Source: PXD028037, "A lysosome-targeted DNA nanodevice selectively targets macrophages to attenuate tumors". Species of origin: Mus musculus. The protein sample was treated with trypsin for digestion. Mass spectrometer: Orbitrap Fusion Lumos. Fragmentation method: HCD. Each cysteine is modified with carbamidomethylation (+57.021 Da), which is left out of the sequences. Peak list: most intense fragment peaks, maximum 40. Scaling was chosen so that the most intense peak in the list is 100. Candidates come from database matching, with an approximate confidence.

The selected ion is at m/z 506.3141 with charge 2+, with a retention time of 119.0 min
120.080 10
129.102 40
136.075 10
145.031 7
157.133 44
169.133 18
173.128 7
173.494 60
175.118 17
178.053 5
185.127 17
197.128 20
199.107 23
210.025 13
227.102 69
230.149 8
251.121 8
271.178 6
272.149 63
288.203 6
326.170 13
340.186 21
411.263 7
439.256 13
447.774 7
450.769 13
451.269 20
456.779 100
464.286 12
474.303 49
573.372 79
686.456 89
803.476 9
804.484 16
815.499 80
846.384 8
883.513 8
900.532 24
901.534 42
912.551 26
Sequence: VPEIVSVLR (0.99)
Mods: none
Theoretical neutral mass: 1010.6124 Da
Precursor error: +1.2 ppm
Cleavages seen: 7 of 8
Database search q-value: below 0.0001
Taxon: Mus musculus
Measured neutral mass: 1010.614 Da
Order not fixed by the main ion series: S6-V7
Fragment ions: a(2) = 169.133 | y(1) = 175.118 | b(2) = 197.128 | int PE-CO = 199.107 | int PE = 227.102 | y(2)-NH3 = 271.178 | y(2) = 288.203 | b(3) = 326.170 | int PEI = 340.186 | a(4) = 411.263 | b(4) = 439.256 | y(8)-H2O++ = 447.774 | y(8)++ = 456.779 | y(4) = 474.303 | y(5) = 573.372 | y(6) = 686.456 | y(7) = 815.499 | y(8) = 912.551